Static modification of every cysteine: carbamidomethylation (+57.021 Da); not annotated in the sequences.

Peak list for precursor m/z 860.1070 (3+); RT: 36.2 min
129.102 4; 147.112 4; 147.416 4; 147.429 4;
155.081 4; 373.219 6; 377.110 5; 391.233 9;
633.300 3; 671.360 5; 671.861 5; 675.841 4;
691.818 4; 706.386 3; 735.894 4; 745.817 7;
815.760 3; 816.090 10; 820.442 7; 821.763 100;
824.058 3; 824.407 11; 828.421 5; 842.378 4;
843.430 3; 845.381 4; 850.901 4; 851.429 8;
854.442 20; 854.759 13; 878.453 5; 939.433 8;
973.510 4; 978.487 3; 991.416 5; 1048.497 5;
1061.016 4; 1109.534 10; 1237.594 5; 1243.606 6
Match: DPTYRPLKQELQGLDYCKPTR
Conf.: probable, 90%
Modified residues: only the fixed ones; Elemental formula: C113H180N32O35S; Calculated mass: 2577.3010 Da; Mass error: -0.7 ppm; Bond coverage: 9 of 20; Residues the ladder does not order: P2-R5, P6-L7, K8-E10, G13-L14, Y16-K18, P19-R21
Ion assignments:
mz,ion
821.76,y20+++
824.41,y6
1109.53,y9
939.43,y7
820.44,b14++
373.22,y3
1237.59,y10
671.86,b11++ M+1
671.36,b11++
973.51,y16++
675.84,y11++
843.43,b7
633.30,b5

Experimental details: Experimental condition: run type: standard. Precursors were fragmented using HCD. Origin: chemical peptide synthesis.